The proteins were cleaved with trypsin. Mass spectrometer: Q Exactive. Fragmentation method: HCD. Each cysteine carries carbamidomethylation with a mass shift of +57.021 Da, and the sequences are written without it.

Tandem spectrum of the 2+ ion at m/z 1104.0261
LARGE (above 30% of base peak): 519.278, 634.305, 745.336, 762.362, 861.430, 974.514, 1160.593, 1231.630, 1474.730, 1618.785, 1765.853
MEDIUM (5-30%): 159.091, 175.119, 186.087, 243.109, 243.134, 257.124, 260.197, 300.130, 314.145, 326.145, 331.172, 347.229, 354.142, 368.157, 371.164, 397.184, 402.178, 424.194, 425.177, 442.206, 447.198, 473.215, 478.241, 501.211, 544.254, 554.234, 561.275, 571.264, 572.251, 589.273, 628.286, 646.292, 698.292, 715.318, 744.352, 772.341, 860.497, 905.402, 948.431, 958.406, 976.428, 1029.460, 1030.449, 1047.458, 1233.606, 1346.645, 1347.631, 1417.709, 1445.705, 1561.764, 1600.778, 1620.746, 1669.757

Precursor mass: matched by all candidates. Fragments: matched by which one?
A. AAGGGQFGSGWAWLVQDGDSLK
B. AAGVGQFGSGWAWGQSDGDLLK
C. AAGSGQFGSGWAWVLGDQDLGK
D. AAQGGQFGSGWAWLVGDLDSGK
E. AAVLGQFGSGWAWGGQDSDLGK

Option A.

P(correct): 0.99
Peak assignments: y2 (260.197) | y3 (347.229) | y5 (519.278) | y6 (634.305) | y7 (762.362) | y8 (861.430) | y9 (974.514) | y10 (1160.593) | y11 (1231.630) | y12 (1417.709) | y13 (1474.730) | y14 (1561.764) | y15 (1618.785) | y16 (1765.853) | b4 (257.124) | b5 (314.145) | b6 (442.206) | b7 (589.273) | b8 (646.292) | b11 (976.428) | b12 (1047.458) | b15 (1445.705) | y7-H2O (744.352) | y7-NH3 (745.336) | y15-H2O (1600.778) | b6-H2O (424.194) | b6-NH3 (425.177) | b7-H2O (571.264) | b7-NH3 (572.251) | b8-H2O (628.286) | b9-H2O (715.318) | b10-H2O (772.341) | b12-H2O (1029.460) | a7 (561.275) | a11 (948.431) | internal GQ (186.087) | internal GGQ (243.109) | internal GGGQ (300.130) | internal SGWA (402.178) | immonium W (159.091)